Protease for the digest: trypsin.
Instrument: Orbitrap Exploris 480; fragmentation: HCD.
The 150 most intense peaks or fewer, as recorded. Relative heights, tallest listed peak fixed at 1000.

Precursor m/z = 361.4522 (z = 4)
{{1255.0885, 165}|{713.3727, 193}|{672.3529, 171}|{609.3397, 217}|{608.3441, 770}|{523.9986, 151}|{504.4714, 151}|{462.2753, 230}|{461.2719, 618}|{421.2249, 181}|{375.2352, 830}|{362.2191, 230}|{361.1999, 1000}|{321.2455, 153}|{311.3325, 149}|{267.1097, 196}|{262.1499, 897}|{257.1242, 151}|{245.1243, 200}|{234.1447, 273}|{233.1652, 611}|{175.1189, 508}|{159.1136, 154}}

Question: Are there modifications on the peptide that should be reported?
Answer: No, none.

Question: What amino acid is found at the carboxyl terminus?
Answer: R, arginine.

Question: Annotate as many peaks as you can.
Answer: y1+ at 175.1189, y2+ at 262.1499, y3+ at 375.2352, b2+ at 267.1097, b6+ at 713.3727, b7++ at 421.2249, y2-NH3+ at 245.1243

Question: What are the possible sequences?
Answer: EHPHIVQNLLSR (confidence 0.99)

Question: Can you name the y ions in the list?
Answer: y1, y2 and y3.

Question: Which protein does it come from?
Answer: Arylsulfatase B (Arsb, P50429), residues 491 to 502.

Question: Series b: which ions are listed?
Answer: b2, b6 and b7.